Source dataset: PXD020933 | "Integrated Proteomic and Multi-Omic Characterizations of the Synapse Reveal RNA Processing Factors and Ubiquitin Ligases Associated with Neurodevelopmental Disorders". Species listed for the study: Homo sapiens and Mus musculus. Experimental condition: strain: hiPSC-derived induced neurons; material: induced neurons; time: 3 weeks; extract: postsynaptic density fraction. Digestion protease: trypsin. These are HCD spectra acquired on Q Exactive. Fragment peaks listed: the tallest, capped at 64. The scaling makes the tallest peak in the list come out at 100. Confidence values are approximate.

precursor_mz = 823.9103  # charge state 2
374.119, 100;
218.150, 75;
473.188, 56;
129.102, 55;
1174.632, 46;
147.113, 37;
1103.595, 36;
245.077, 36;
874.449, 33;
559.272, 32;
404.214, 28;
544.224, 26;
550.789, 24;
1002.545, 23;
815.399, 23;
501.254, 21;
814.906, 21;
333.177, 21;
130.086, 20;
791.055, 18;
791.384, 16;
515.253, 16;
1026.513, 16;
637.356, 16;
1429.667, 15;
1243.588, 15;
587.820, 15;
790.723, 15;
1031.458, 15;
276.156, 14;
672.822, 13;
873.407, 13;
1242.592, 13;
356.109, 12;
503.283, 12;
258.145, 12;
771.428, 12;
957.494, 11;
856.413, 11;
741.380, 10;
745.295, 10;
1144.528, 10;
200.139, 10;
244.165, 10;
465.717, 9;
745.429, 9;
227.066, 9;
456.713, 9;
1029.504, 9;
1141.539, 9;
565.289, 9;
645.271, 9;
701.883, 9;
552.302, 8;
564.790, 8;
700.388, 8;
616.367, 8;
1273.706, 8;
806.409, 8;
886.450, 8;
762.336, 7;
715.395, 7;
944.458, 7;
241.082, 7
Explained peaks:
y1 147.113
y2 218.150
y3 333.177
y4 404.214
y5 503.283
y6 616.367
y8 874.449
y9 1002.545
y10 1103.595
y10(2+) 552.302
y11 1174.632
y11(2+) 587.820
y12 1273.706
y12(2+) 637.356
y13(2+) 701.883
b2 245.077
b3 374.119
b4 473.188
b5 544.224
b6 645.271
b9 1031.458
b10 1144.528
b13 1429.667
y1-18 129.102
y1-17 130.086
y2-18 200.139
b2-18 227.066
b3-18 356.109
p-18(2+) 814.906
p-17(2+) 815.399
KE internal 258.145
Best hit: [Formyl]-SEEVATKEELVADAK
Confidence in the match: likely, 65%
Other candidates: S[Formyl]EEVATKEELVADAK [long shot, 25%]
Positional isomers that this scan does not fully resolve.
Protein match: Neurofilament medium polypeptide (NEFM, P07197)
Protein's organism: Homo sapiens
Precursor neutral mass: 1645.806 Da